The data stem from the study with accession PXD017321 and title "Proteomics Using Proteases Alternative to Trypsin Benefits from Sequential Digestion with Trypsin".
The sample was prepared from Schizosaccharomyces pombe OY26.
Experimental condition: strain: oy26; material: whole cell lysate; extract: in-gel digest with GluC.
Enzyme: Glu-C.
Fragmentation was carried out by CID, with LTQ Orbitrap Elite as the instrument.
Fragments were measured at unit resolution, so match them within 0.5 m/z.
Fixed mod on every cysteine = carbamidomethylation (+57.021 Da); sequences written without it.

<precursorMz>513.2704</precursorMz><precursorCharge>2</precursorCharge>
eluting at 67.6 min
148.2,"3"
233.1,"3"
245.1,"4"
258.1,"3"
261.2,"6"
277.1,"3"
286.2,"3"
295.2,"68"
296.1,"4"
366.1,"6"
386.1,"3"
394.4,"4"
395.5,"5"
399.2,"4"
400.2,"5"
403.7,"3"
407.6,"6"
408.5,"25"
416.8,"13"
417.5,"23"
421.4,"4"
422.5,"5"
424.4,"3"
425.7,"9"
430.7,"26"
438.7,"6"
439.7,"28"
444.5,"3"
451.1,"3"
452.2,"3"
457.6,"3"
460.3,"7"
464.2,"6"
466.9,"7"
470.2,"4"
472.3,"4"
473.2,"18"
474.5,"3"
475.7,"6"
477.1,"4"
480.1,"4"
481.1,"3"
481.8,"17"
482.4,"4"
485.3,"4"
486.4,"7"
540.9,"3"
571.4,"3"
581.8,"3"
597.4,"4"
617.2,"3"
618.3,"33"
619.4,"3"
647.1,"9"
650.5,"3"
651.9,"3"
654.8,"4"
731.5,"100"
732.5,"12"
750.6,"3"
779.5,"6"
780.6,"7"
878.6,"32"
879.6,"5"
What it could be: {"KM(ox)TQIIFE": "95%"}
Modified residues: oxidation on M2
Molecular formula: C46H76N10O14S
Mass error: -0.1 ppm
Share of listed intensity explained: 40%
Bond coverage: 3 of 7
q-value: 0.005
From protein: Actin (act1, P10989)
Position in protein: 118-125
Organism: Schizosaccharomyces pombe
Order not shown by the fragments: K1-I5
Fragment annotation: 148.2 y1 +E; 295.2 y2 +F; 618.3 b5; 731.5 b6 +I; 878.6 b7 +F; 258.1 b2-H2O; 619.4 b5+i; 879.6 b7+i